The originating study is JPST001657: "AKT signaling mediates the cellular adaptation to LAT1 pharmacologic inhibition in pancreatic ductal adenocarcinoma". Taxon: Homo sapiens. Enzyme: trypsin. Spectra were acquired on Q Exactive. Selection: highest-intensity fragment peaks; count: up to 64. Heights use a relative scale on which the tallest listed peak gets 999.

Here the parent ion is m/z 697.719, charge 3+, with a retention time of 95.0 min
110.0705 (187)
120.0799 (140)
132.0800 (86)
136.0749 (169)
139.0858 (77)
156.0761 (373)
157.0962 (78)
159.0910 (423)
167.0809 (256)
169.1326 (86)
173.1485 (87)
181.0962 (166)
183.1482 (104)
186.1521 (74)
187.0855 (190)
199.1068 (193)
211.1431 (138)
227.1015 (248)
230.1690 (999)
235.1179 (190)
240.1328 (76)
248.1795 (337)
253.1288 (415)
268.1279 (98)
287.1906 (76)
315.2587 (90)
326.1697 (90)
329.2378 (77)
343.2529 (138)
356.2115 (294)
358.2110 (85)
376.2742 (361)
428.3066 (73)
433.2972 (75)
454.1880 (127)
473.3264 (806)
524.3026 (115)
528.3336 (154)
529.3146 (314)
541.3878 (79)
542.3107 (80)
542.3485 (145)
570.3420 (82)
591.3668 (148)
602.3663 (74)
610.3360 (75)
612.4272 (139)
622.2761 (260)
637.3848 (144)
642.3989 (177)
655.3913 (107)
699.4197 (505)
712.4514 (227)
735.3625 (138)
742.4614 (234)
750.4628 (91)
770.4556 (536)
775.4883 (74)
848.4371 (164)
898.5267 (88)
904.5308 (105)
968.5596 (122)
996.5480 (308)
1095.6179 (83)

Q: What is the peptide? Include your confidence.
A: [TMT6plex]-IGELGAPEVWGLS[Phospho]PK[TMT6plex]
Confidence: 0.90

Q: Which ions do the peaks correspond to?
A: 376.2742 y1, 473.3264 y2, 343.2529 b1, 529.3146 b3, 642.3989 b4, 699.4197 b5, 770.4556 b6, 996.5480 b8, 1095.6179 b9, 542.3485 y3-H3PO4, 712.4514 y5-H3PO4, 898.5267 y6-H3PO4, 315.2587 a1, 742.4614 a6, 968.5596 a8, 326.1697 int(PEV), 159.0910 W immonium, 230.1690 tag ion

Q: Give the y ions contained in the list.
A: y1 and y2.